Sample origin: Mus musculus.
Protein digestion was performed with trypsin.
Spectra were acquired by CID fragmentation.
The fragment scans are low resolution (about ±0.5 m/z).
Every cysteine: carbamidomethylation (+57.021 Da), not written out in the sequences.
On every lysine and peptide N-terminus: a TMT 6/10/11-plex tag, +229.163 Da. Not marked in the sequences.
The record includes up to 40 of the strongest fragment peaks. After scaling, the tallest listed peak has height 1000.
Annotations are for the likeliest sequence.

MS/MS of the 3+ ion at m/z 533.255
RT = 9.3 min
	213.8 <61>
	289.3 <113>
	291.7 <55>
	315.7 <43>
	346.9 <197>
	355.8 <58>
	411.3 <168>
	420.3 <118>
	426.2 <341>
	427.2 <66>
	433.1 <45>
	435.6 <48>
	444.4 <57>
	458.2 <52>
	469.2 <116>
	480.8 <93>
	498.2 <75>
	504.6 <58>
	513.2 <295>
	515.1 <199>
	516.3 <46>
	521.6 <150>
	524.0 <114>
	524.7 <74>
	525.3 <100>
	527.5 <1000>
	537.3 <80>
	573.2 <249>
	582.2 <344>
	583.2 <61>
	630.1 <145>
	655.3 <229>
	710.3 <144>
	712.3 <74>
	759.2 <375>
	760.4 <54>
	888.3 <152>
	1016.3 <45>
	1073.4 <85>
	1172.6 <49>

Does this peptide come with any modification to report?
None.

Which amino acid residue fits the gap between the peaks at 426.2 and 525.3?
The interval measures 99.1 and matches valine (V), residue mass 99.1.

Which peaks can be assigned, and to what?
- y3, 426.2
- y3^2, 213.8
- y4, 525.3
- y5, 582.2
- y5^2, 291.7
- y6, 710.3
- y6^2, 355.8
- y7^2, 420.3
- y9^2, 513.2
- b2, 458.2
- b3, 573.2
- b4, 630.1
- b5, 759.2
- b6, 888.3
- b7, 1016.3
- b8, 1073.4
- b8^2, 537.3
- b9, 1172.6
- b10^2, 655.3
- b11^2, 712.3
- y7-H2O^2, 411.3
- b6-H2O^2, 435.6
- prec-H2O^3, 527.5
- y3 13C, 427.2
- y5 13C, 583.2
- b5 13C, 760.4

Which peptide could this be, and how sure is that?
NNDGEEQGVHNR
Conf.: 99%

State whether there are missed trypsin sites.
None were missed.

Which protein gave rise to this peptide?
Golgi integral membrane protein 4 (Golim4, Q8BXA1), residues 612 to 623.

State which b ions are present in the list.
b2, b3, b4, b5, b6, b7, b8, b9, b10 and b11.